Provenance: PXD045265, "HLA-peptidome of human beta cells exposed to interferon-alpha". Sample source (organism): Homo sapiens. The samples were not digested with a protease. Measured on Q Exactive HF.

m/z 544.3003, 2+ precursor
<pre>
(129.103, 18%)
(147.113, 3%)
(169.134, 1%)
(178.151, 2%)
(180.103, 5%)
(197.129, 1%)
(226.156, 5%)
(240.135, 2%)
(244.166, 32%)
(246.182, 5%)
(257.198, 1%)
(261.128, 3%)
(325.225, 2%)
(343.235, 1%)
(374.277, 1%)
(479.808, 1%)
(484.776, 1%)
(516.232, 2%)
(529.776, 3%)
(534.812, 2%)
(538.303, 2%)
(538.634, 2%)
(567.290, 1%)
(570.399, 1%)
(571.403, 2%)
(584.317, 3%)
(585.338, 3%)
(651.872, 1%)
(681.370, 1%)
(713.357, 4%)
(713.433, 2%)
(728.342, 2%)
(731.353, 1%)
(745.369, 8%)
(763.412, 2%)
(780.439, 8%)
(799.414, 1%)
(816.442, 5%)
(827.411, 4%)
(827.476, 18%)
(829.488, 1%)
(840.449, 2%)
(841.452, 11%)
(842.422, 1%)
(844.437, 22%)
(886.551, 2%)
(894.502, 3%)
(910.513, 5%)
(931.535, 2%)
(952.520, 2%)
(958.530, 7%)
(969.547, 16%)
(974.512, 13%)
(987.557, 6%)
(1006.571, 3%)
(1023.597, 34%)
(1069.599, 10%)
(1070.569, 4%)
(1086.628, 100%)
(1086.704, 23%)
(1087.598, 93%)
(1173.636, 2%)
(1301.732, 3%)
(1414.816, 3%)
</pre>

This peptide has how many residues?
The peptide is 9 residues long.

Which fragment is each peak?
y1-H2O at 129.103; y1 at 147.113; b2-CH4SO at 197.129; y2-H2O at 226.156; y2 at 244.166; b2 at 261.128; y3-H2O at 325.225; y3 at 343.235; y5 at 585.338; b6-CH4SO at 681.370; y6 at 713.433; b6-NH3 at 728.342; b6 at 745.369; b7-CH4SO at 780.439; a7 at 816.442; b7-NH3 at 827.411; y7 at 827.476; b7 at 844.437; y8-CH4SO at 910.513; y8 at 974.512; prec at 1087.598

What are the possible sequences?
LM[Oxidation]NKNQVPK
Conf.: 99%
Likely interfering peptide: KEEEPVKKV, 2+, precursor 543.31. Ions: y2 at 246.182; y3 at 374.277; b4 at 516.232; y5 at 570.399; b7 at 840.449